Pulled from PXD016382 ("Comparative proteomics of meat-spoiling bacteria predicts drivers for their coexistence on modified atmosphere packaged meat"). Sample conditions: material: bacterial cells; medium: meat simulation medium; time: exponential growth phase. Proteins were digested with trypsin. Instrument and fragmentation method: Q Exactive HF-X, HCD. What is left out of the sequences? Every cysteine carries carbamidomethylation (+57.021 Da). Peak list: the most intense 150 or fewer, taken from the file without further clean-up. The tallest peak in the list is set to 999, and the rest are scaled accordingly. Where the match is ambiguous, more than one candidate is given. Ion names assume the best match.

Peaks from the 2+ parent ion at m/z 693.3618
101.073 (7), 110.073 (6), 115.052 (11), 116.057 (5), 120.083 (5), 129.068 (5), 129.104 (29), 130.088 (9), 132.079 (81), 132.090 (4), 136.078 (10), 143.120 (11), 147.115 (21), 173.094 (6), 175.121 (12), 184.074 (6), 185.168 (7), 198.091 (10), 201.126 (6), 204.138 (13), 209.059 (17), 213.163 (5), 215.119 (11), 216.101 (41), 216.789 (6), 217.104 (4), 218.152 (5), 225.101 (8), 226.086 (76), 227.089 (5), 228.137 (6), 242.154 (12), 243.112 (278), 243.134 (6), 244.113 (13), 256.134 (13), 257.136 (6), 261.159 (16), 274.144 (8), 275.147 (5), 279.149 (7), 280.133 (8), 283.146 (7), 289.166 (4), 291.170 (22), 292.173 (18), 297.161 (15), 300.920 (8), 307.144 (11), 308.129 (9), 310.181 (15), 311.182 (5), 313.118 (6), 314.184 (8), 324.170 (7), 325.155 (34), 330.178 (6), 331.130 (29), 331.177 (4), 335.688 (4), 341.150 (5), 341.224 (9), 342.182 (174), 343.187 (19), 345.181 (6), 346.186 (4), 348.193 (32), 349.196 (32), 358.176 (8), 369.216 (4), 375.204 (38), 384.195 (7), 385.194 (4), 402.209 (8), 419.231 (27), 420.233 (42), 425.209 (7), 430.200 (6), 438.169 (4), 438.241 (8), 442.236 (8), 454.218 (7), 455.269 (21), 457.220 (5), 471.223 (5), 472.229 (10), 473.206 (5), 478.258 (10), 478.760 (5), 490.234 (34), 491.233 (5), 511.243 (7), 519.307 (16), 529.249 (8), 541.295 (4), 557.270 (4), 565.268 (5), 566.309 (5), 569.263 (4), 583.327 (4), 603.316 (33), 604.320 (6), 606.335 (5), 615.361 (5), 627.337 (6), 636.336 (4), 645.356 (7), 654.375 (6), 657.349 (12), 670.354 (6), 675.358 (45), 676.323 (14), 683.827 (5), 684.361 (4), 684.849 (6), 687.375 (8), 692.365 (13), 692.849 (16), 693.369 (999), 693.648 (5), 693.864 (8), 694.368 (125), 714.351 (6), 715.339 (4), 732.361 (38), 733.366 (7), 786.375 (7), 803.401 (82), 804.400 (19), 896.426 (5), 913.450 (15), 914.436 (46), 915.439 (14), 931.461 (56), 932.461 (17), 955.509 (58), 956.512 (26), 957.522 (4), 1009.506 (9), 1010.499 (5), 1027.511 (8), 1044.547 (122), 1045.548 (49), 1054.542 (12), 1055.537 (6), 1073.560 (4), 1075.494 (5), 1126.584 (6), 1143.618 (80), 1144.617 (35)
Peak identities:
101.073 immonium Q
129.104 y1-H2O
130.088 y1-NH3
147.115 y1
185.168 internal VL-CO
213.163 internal VL
215.119 a2
225.101 b2-H2O
226.086 b2-NH3
227.089 b2-NH3 isotope
228.137 internal QV
242.154 internal LQ
243.112 b2
244.113 b2 isotope
261.159 y2
314.184 a3
324.170 b3-H2O
325.155 b3-NH3
341.224 internal QVL
342.182 b3
343.187 b3 isotope
358.176 y3-NH3
375.204 y3
402.209 y7^2+
438.241 b4-NH3
442.236 internal LQAE
455.269 b4
473.206 y4-NH3
490.234 y4
491.233 y4 isotope
583.327 b5
603.316 y5
604.320 y5 isotope
627.337 y11-H2O^2+
636.336 y11^2+
684.361 prec-H2O^2+
684.849 prec-NH3^2+
693.369 prec^2+
714.351 y6-H2O
715.339 y6-NH3
732.361 y6
733.366 y6 isotope
786.375 y7-NH3
803.401 y7
804.400 y7 isotope
913.450 y8-H2O
914.436 y8-NH3
915.439 y8-NH3 isotope
931.461 y8
932.461 y8 isotope
1027.511 y9-NH3
1044.547 y9
1045.548 y9 isotope
1126.584 y10-NH3
1143.618 y10
1144.617 y10 isotope
Candidate: NQVLQAELDNNK (confidence 99%)
Mods: none
Formula: C57H96N18O22
Error: +10.4 ppm
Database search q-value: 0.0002
Measured neutral mass: 1384.709 Da